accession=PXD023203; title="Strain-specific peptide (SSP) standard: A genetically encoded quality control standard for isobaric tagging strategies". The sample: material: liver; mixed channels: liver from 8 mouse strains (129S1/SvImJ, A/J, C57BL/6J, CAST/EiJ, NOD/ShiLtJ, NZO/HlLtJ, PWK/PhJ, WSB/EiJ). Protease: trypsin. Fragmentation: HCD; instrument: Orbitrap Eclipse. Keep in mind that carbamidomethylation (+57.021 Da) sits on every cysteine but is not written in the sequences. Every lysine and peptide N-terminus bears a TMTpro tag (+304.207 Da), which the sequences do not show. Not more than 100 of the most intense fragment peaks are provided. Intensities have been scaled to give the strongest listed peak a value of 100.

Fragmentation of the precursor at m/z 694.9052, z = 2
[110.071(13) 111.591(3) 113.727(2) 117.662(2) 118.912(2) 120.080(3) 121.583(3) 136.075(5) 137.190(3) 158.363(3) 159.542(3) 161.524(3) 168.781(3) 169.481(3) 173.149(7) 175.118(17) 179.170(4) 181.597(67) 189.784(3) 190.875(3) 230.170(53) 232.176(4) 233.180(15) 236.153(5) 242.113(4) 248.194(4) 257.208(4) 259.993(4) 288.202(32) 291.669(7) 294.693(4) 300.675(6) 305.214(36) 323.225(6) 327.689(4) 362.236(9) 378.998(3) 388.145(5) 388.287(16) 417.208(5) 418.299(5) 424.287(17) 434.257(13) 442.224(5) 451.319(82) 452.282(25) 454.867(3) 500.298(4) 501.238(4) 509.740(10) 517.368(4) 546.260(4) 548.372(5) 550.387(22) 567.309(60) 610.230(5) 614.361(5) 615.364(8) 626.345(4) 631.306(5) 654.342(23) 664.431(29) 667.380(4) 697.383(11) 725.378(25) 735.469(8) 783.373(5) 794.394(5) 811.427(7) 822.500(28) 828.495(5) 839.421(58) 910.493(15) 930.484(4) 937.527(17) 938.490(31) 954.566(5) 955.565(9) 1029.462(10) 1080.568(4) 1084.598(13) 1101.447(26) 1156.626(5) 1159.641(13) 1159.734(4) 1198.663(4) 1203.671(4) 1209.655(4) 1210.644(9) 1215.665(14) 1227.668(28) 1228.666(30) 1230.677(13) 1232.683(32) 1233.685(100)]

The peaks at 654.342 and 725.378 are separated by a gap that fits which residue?
The gap equals 71.036 and corresponds to alanine (A), which has a residue mass of 71.037.

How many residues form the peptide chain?
It contains 7 residues.

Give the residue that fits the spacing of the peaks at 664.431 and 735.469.
The residue matching the gap of 71.038 is alanine (A), residue mass 71.037.

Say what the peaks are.
451.32 y1, 550.39 y2, 664.43 y3, 735.47 y4, 822.50 y5, 937.53 y6, 452.28 b1, 567.31 b2, 654.34 b3, 725.38 b4, 839.42 b5, 938.49 b6, 424.29 a1, 626.35 a3, 697.38 a4, 811.43 a5, 910.49 a6, 388.15 DSAN internal, 120.08 immonium F, 305.21 whole tag

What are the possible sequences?
FDSANVK (confident, 99%)

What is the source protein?
ATP synthase F(1) complex subunit delta, mitochondrial (Atp5f1d, Q9D3D9), residues 50 to 56.

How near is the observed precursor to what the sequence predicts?
Theoretical m/z = 694.9051, thus error = +0.1 ppm.

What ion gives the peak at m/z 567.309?
m/z: 567.309 | Ion: b2 | Description: the first 2 residues (FD), charge 1+